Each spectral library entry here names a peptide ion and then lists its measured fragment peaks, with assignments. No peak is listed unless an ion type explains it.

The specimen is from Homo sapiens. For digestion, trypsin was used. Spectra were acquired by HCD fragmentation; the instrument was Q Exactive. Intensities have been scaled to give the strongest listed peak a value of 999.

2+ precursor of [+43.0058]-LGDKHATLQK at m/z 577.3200
84.045 55 imm Q-NH3
84.081 253 imm K-NH3
86.097 272 imm L/I
101.071 68 imm Q
129.102 999 a1
130.086 203 y1-NH3
147.113 576 y1
157.097 152 b1
257.161 156 y2-H2O
258.145 231 y2-NH3
275.171 174 y2
301.151 46 a3
388.255 75 y3
413.252 202 y7²⁺
414.238 127 internal ATLQ
470.767 150 y8²⁺
489.306 135 y4
490.268 44 y9-H2O²⁺
499.275 420 y9²⁺
560.348 226 y5
568.318 118 p-H2O²⁺
568.805 533 p-NH3²⁺
697.397 470 y6
862.444 51 b8-NH3
879.480 115 b8
997.551 77 y9
1007.530 122 b9
Confidence in the match: 90%

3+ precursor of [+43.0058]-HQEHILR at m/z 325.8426
86.097 809 imm L/I
110.071 999 imm H
112.087 33 imm R-NH3
153.077 108 a1
158.093 16 y1-NH3
175.119 309 y1
181.071 123 b1
201.147 76 y3²⁺
269.676 163 y4²⁺
271.176 64 y2-NH3
279.607 174 b4-NH3²⁺
288.118 25 b4²⁺
288.203 847 y2
292.104 66 b2-NH3
309.129 18 b2
320.166 986 p-NH3³⁺
377.156 33 internal QEH-H2O
389.223 156 y6-H2O²⁺
389.715 172 y6-NH3²⁺
395.166 86 internal QEH
401.287 765 y3
421.146 218 b3-NH3
538.343 29 y4
558.205 166 b4-NH3
Confidence in the match: 85%